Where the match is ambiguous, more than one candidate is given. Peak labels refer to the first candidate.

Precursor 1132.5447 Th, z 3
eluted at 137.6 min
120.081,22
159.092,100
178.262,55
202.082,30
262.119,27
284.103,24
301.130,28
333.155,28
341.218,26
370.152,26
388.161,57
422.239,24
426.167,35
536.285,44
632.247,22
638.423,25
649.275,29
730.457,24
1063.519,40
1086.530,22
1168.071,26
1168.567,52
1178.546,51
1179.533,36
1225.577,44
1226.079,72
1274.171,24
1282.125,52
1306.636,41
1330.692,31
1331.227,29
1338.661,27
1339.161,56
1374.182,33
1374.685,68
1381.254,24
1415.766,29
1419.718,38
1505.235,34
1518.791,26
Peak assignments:
422.239: y_3
536.285: y_4
1063.519: y_9
1178.546: y_10
1306.636: y_11
1419.718: y_12
1518.791: y_13
1086.530: y_18^2+
1168.071: y_19^2+
1225.577: y_20^2+
1282.125: y_21^2+
1338.661: y_22^2+
1374.182: y_23^2+
202.082: b_2
388.161: b_3
649.275: b_5
370.152: b_3-H2O
632.247: b_5-NH3
262.119: int NF
301.130: int WN
333.155: int NFA
426.167: int DYF
120.081: imm. F
159.092: imm. W
1168.567: y_19^2+ isotope
1226.079: y_20^2+ isotope
1339.161: y_22^2+ isotope
1374.685: y_23^2+ isotope
Sequence: NSWNFALIDYFYDLDVLKDGENNINFQK (prob. 99%)
Modified residues: none | Chemical formula: C157H223N37O48 | Theoretical neutral mass: 3394.6146 Da | Matched intensity: 76% | Bonds covered: 15 of 27 | From protein: Condensin complex subunit 2 (BRN1, P38170) | Organism: Saccharomyces cerevisiae | Measured neutral mass: 3394.612 Da

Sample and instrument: The sample originates from Saccharomyces cerevisiae. Crosslinking mass spectrometry of recombinant budding yeast proteins to map how the shugoshin Sgo1 binds the condensin subunit Ycg1. Full-length Sgo1 with the condensin holo-complex, and an Sgo1 fragment (350-590) with a Ycg1-Brn1 subcomplex, were crosslinked with BS3 or EDC and the crosslinked bands were digested and analysed. Sample conditions: material: recombinant full-length Sgo1 with condensin holo-complex; treatment: BS3 crosslinking; extract: gel band, GluC then trypsin digest. Protease used: trypsin. The instrument used was Orbitrap Fusion Lumos.